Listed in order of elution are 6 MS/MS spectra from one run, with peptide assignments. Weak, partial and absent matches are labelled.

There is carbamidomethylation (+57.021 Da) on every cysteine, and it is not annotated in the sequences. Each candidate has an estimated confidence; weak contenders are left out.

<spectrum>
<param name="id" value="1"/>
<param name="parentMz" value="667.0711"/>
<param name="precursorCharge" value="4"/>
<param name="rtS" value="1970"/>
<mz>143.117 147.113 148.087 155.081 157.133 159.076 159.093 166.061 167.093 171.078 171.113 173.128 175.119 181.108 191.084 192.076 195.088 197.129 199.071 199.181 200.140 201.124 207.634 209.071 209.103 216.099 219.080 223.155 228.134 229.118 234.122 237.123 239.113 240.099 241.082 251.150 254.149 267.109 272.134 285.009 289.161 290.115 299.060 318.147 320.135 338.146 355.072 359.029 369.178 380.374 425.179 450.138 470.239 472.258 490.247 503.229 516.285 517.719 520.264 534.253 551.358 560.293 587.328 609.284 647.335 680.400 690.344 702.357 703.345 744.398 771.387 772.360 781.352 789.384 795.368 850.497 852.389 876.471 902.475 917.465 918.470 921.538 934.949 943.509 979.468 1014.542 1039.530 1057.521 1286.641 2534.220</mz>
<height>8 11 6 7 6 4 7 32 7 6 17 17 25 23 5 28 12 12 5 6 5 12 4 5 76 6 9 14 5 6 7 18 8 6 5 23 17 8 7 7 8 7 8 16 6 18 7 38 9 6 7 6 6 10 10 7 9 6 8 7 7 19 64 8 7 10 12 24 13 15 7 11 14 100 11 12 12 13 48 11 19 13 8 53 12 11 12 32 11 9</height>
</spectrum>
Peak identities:
175.119 → y1
181.108 → a2
209.103 → b2
272.134 → y2-NH3
289.161 → y2
320.135 → b3-H2O
338.146 → b3
425.179 → b4
516.285 → y4
520.264 → y9^2+
587.328 → y5
609.284 → b11^2+
702.357 → y6
771.387 → y7-H2O
772.360 → y7-NH3
789.384 → y7
795.368 → b7
852.389 → b8
902.475 → y8
1039.530 → y9
Leading candidate: AHESLQEGHLDFGTTHISDANINR picked at isotope +3
Match probability: 99%
PTMs: none
Theoretical neutral mass: 2661.2532 Da
Share of listed intensity explained: 37%
Order taken from the database: A1-H2, L5-E7, H9-D11, F12-T15, N21-I22

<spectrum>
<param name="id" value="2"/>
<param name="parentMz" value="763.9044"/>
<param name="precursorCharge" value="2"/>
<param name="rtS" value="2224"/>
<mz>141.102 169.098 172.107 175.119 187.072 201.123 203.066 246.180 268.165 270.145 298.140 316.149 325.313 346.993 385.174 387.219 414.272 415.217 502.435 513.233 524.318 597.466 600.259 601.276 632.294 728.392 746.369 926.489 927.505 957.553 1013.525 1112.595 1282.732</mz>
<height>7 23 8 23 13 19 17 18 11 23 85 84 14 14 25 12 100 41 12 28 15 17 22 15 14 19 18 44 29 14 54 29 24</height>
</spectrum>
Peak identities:
141.102 → int. PA-CO
169.098 → int. PA
187.072 → int. GE
201.123 → int. SL
203.066 → b2
246.180 → y2
268.165 → int. PAV
298.140 → b3-H2O
316.149 → b3
385.174 → int. PTGE
414.272 → y4
415.217 → b4
513.233 → int. PTGEQ
728.392 → y7
926.489 → y9
1013.525 → y10
1112.595 → y11
Leading candidate: DSLVVSPTGEQPAVK
Match probability: 99%
PTMs: none
Theoretical neutral mass: 1525.7988 Da
Share of listed intensity explained: 69%
Order taken from the database: D1-S2, P7-T8, G9-Q11, P12-A13, V14-K15

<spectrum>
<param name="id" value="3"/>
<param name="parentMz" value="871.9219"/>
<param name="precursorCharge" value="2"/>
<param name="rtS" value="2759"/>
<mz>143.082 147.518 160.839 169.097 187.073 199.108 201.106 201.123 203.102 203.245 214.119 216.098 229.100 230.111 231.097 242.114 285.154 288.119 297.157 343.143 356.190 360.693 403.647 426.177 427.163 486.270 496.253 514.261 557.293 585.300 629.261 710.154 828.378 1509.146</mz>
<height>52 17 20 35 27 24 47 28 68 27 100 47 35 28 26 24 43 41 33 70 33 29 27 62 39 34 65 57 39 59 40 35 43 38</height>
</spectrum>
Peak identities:
143.082 → b2
203.102 → y2
214.119 → b3
230.111 → int. ATG
285.154 → b4
343.143 → int. PMN
356.190 → b5
486.270 → a7
496.253 → b7-H2O
514.261 → b7
585.300 → b8
629.261 → y6-NH3
Leading candidate: AAAAATGAIVGGGEPMNTSP
Match probability: 90%
PTMs: none
Theoretical neutral mass: 1741.8305 Da
Share of listed intensity explained: 47%
Order taken from the database: T6-G7, I9-T18, S19-P20

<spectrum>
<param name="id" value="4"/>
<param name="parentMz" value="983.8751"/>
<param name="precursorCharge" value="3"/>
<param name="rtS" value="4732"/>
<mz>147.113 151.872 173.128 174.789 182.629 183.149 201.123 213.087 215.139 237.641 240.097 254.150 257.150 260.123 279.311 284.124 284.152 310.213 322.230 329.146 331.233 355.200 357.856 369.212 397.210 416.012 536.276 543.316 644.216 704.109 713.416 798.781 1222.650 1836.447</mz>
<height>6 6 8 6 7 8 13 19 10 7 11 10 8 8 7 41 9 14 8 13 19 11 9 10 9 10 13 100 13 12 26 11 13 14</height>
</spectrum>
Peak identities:
147.113 → y1
173.128 → a2
201.123 → b2
260.123 → int. TGT
284.124 → int. PDA
310.213 → int. PLV
329.146 → int. EQA
331.233 → y3
397.210 → int. IPDA
543.316 → y5
713.416 → y7
Leading candidate: LSTGTLEQAITSHPLVTEASVVGIPDALK picked at isotope +2
Match probability: 60%

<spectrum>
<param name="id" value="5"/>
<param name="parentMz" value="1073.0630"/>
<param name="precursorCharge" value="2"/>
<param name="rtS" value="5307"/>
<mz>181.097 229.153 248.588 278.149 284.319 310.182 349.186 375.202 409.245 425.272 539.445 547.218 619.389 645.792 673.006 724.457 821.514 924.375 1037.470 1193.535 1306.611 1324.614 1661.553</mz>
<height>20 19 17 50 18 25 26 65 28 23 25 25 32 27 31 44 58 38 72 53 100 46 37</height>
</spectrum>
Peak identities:
409.245 → int. PPTL
425.272 → int. PTLL
724.457 → y7
821.514 → y8
924.375 → b7
1037.470 → b8
1193.535 → b10-H2O
1306.611 → b11-H2O
1324.614 → b11
Leading candidate: VEDWEQHLSSLPPPTLLIA
Match probability: 60%

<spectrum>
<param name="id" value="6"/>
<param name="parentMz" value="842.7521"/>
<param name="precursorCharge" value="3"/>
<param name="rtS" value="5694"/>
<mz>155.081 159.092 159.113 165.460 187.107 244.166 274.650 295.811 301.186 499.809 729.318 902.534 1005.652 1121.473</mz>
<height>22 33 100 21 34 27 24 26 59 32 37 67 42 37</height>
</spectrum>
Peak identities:
155.081 → int. GP
159.113 → a2
187.107 → b2
244.166 → y2
301.186 → y3
902.534 → y8
Leading candidate: SVTDFLDHTSGFCGVDIFLLGPK picked at isotope +1
Match probability: 60%

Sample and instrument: The analysed material came from Madurella mycetomatis. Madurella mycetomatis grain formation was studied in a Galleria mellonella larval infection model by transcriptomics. Proteins were proteolysed with trypsin. The instrument was Q Exactive, and the fragmentation method was HCD.